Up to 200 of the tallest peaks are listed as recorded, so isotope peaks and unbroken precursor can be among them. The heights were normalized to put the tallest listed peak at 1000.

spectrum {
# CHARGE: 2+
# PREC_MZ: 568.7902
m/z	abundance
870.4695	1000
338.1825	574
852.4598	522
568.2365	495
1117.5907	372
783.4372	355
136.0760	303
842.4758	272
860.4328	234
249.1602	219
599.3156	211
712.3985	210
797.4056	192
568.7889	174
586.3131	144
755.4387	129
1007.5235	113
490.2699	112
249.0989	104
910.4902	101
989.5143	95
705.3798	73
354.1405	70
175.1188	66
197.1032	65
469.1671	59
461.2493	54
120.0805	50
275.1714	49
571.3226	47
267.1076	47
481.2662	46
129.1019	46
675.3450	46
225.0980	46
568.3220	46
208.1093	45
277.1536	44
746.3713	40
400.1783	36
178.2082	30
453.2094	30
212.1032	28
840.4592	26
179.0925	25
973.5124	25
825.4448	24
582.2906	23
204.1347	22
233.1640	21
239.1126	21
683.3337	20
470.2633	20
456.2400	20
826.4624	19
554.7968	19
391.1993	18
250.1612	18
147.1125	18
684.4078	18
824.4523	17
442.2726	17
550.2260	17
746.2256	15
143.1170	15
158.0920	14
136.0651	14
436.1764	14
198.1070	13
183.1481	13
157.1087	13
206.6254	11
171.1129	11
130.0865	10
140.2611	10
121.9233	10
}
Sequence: YLNADVWAGK
Confidence: secure
Alternatives: none close
PTMs: none
Formula: C53H77N13O15
Precursor mass error: -0.3 ppm
Share of listed intensity explained: 25%
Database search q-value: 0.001
Measured neutral mass: 1135.566 Da
Residues the ladder does not order: D5-V6
Interpreted peaks: 129.1019 y1-H2O, 130.0865 y1-NH3, 136.0760 Y immonium, 147.1125 y1, 204.1347 y2, 249.1602 a2, 250.1612 a2+i, 275.1714 y3, 277.1536 b2, 338.1825 y6^2, 391.1993 b3, 461.2493 y4, 568.7889 precursor^2, 675.3450 y6, 746.3713 y7, 860.4328 y8, 973.5124 y9

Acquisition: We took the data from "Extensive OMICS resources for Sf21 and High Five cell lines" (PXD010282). The study covers Spodoptera frugiperda and Trichoplusia ni. The sample: strain: High Five; material: cells; extract: tryptic peptides, high pH reversed-phase prefractionated; method: MaxQuant Andromeda peak list, HCD FTMS. Digestion was done with trypsin. Charge deconvolution was applied to those fragments whose charge was readable.